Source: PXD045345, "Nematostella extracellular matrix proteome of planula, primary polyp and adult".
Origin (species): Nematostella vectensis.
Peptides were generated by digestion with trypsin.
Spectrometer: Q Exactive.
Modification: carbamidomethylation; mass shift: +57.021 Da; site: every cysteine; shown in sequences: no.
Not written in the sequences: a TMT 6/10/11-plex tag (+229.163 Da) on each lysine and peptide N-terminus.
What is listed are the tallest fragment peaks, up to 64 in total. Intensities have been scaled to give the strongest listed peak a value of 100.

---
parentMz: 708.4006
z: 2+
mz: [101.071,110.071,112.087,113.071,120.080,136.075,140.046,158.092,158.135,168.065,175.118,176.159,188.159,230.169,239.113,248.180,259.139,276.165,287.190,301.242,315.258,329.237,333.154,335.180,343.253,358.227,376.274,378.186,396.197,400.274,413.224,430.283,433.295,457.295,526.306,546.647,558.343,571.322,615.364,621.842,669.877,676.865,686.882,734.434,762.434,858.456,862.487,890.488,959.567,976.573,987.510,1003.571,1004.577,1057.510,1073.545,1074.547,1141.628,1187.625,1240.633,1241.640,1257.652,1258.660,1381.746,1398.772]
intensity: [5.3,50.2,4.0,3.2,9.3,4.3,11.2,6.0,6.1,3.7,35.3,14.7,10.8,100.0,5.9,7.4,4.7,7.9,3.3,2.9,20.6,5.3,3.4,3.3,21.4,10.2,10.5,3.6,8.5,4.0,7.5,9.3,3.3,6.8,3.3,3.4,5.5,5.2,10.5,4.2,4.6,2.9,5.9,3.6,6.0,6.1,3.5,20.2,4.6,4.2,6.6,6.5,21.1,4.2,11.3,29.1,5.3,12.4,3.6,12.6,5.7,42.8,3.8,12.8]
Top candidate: LSQGFQIHTR - 0.99
Molecular formula: C60[13C]4H103N18[15N]O17
Precursor error: -1.2 ppm
Matched intensity: 53%
Bond coverage: 9 of 9
Protein's organism: Nematostella vectensis
Precursor neutral mass: 1414.787 Da
Order not fixed by the main ion series: none
Ion assignments: Q immonium 101.071; H immonium 110.071; R-NH3 immonium 112.087; F immonium 120.080; y1-NH3 158.092; y1 175.118; tag ion 230.169; y2-NH3 259.139; y2 276.165; a1 315.258; internal QGF 333.154; b1 343.253; y3-NH3 396.197; y3 413.224; b2 430.283; y4 526.306; b3 558.343; b4 615.364; a5 734.434; b5 762.434; y7 858.456; b6 890.488; b7 1003.571; y9 1073.545